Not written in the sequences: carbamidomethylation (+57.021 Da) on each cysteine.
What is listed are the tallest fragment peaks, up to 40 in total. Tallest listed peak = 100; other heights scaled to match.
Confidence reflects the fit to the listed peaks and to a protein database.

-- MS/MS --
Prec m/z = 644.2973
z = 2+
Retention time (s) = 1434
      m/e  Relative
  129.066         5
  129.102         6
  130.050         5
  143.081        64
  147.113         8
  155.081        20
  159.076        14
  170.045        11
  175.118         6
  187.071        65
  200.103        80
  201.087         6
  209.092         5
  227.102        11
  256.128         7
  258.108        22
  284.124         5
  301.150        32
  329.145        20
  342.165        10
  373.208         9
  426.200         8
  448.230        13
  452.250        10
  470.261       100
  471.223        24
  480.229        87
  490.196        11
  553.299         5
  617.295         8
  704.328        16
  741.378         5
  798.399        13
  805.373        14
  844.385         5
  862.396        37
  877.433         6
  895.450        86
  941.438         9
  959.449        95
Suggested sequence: AAGEPGTSM(+15.99)PPEK
Estimated confidence: 99%
Monoisotopic mass: 1286.5813 Da
Intensity explained: 95%
Measured neutral mass: 1286.580 Da
Assigned peaks: y1 147.113 | y3 373.208 | y4 470.261 | y5 617.295 | y6 704.328 | y7 805.373 | y8 862.396 | y9 959.449 | y9 2+ 480.229 | b2 143.081 | b3 200.103 | b4 329.145 | b5 426.200 | y1-H2O 129.102 | y4-H2O 452.250 | y5-CH4SO 553.299 | y7-CH4SO 741.378 | y8-CH4SO 798.399 | y8-H2O 844.385 | y9-CH4SO 895.450 | y9-H2O 941.438 | y9-CH4SO 2+ 448.230 | y9-H2O 2+ 471.223 | a4 301.150 | int AG 129.066 | int PG 155.081 | int GT 159.076 | int GE 187.071 | int EP-H2O 209.092 | int EP 227.102 | int PGT 256.128 | int AGE 258.108 | int GEP 284.124 | int PGTSM(+15.99) 490.196

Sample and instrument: Species listed for the study: Homo sapiens and Mus musculus. Peptides were produced with trypsin as the protease. The instrument in this experiment was Orbitrap Exploris 480.